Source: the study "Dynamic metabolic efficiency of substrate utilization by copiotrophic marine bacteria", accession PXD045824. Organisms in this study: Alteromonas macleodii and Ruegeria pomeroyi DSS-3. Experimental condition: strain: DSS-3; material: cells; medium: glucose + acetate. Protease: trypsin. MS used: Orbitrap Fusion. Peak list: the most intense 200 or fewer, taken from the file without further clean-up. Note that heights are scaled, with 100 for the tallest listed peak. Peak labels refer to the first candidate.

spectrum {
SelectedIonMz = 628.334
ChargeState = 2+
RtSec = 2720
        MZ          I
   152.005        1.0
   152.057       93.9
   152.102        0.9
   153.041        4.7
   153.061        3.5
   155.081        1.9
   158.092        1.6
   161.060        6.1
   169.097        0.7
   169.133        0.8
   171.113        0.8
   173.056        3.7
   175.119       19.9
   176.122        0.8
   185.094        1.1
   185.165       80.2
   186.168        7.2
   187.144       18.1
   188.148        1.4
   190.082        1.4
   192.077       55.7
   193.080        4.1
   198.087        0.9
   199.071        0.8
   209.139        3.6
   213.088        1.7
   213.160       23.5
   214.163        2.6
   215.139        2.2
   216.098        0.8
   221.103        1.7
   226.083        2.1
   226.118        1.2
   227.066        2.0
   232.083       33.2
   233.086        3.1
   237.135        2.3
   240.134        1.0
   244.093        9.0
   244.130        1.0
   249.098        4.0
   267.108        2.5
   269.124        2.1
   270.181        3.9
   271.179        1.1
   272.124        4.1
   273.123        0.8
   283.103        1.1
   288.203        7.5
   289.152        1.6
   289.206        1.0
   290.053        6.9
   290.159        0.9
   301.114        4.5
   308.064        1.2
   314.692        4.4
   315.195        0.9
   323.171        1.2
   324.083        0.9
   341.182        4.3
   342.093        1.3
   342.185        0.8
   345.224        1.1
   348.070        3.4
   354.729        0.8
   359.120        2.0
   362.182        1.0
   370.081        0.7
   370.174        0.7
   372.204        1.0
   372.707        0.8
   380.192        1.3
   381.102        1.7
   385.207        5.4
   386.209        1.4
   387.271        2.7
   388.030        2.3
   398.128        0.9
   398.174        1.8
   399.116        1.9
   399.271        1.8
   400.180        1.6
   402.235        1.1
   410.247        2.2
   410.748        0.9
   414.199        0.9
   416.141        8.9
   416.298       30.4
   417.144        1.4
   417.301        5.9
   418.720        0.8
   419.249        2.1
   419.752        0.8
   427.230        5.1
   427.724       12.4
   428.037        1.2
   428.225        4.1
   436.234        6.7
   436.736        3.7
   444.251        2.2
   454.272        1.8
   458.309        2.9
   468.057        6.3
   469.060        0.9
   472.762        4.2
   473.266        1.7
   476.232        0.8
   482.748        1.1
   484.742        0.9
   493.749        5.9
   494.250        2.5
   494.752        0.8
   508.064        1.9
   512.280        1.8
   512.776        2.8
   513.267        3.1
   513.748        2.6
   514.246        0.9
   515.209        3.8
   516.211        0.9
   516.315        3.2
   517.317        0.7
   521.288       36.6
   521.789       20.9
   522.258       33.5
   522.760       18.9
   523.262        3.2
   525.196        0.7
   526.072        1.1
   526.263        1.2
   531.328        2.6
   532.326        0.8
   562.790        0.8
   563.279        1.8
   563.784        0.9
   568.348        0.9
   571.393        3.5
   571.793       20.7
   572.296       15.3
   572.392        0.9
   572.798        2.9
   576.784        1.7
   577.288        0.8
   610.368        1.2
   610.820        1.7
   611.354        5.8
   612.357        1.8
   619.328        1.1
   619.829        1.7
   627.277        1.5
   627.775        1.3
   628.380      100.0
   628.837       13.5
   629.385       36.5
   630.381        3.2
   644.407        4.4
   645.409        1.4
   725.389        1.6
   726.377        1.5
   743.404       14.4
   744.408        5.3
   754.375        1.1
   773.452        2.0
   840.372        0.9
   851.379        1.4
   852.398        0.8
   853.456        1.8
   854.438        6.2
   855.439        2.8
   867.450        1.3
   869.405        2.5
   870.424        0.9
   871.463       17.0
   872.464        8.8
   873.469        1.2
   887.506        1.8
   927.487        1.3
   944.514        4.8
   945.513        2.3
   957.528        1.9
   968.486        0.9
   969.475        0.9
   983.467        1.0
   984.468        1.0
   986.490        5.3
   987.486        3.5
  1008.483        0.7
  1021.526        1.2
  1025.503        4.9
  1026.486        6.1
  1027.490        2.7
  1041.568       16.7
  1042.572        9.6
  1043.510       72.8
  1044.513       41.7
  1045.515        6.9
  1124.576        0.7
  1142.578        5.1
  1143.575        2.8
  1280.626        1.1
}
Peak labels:
158.092,y1-NH3
173.056,int(GD)
175.119,y1
176.122,y1 13C
185.165,a2
186.168,a2 13C
213.088,int(DP)
213.160,b2
214.163,b2 13C
216.098,int(DQ-CO)
244.093,int(DQ)
244.130,int(DK)
270.181,b3
271.179,y2-NH3
272.124,int(VGD)
288.203,y2
289.206,y2 13C
301.114,int(GDQ)
314.692,y5++
315.195,y5++ 13C
341.182,int(PDK)
342.185,int(PDK) 13C
359.120,int(DQD)
372.204,y6++
372.707,y6++ 13C
385.207,b4
386.209,b4 13C
399.271,y3-NH3
400.180,int(VGDQ)
416.141,int(GDQD)
416.298,y3
417.144,int(GDQD) 13C
417.301,y3 13C
427.230,y7-H2O++
427.724,y7-NH3++
428.225,y7-NH3++ 13C
436.234,y7++
436.736,y7++ 13C
484.742,b9++
493.749,y8++
494.250,y8++ 13C
494.752,y8++ 13C2
513.267,b5
513.748,y9-NH3++
514.246,y9-NH3++ 13C
522.258,y9++
522.760,y9++ 13C
523.262,y9++ 13C2
531.328,y4
562.790,y10-H2O++
563.279,y10-NH3++
563.784,y10-NH3++ 13C
571.793,y10++
572.296,y10++ 13C
572.798,y10++ 13C2
610.368,y5-H2O
611.354,y5-NH3
612.357,y5-NH3 13C
619.328,p-H2O++
725.389,y6-H2O
726.377,y6-NH3
743.404,y6
744.408,y6 13C
840.372,b8
853.456,y7-H2O
854.438,y7-NH3
855.439,y7-NH3 13C
871.463,y7
872.464,y7 13C
873.469,y7 13C2
986.490,y8
987.486,y8 13C
1025.503,y9-H2O
1026.486,y9-NH3
1027.490,y9-NH3 13C
1043.510,y9
1044.513,y9 13C
1045.515,y9 13C2
1124.576,y10-H2O
1142.578,y10
1143.575,y10 13C
Best match: LVGDQDPDKLR 0.99
PTMs: none
Intensity explained: 49%
Bonds covered: 10 of 10
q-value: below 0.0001
Neutral mass: 1254.653 Da